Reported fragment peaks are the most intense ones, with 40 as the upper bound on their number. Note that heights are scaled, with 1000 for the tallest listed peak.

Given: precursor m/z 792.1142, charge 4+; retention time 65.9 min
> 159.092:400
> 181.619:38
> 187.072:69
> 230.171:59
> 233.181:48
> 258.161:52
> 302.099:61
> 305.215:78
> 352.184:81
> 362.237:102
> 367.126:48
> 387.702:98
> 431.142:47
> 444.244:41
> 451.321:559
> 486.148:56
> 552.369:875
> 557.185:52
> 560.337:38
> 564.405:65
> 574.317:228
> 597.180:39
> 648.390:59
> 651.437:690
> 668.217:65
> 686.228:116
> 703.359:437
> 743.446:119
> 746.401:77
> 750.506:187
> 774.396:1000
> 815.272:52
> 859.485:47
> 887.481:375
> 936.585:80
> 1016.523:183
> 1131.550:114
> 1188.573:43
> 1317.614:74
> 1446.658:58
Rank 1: (tmtpro)-GPDEAIEDGEEGS(ph)EDDAEWVVTK(tmtpro) [99%]
Modified residues: a TMTpro tag on the N-terminus, phosphorylation on S13 and a TMTpro tag on K23
Theoretical neutral mass: 3164.4208 Da
Intensity explained: 84%
Bonds covered: 15 of 22
Protein: EH domain-containing protein 2 (Ehd2, Q8BH64)
Position in protein: 426-448
Taxon: Mus musculus
Residues the ladder does not order: P2-D3, G12-E18
Fragment annotation:
774.396	b5
552.369	y2
651.437	y3
451.321	y1
703.359	b4
159.092	imm W
887.481	b6
574.317	b3
750.506	y4
1016.523	b7
1131.550	b8
362.237	b1
936.585	y5
305.215	tag ion
746.401	a5
1317.614	b10
187.072	int(GE)
302.099	int(EDG)
1446.658	b11
859.485	a6
431.142	int(EDGE)
1188.573	b9

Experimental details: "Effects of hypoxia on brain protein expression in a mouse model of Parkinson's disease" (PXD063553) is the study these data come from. Sample from Mus musculus. The study tests whether chronic continuous hypoxia (11% oxygen) prevents neurodegeneration in a mouse Parkinson's disease model made by intrastriatal injection of alpha-synuclein preformed fibrils, with alpha-synuclein monomer as the control. Substantia nigra proteomes and phosphoproteomes from four groups (monomer or fibril injection, each under normoxia or hypoxia) were quantified by TMTpro multiplexing. The sample: strain: C57BL/6J; material: substantia nigra; extract: phosphopeptide enrichment (Fe-NTA); method: TMTpro multiplex, Orbitrap LC-MS/MS; mixed conditions: alpha-synuclein monomer or preformed fibril injection, normoxia (21% oxygen) or hypoxia (11% oxygen). The enzyme used for digestion was trypsin. The fragments were produced by HCD.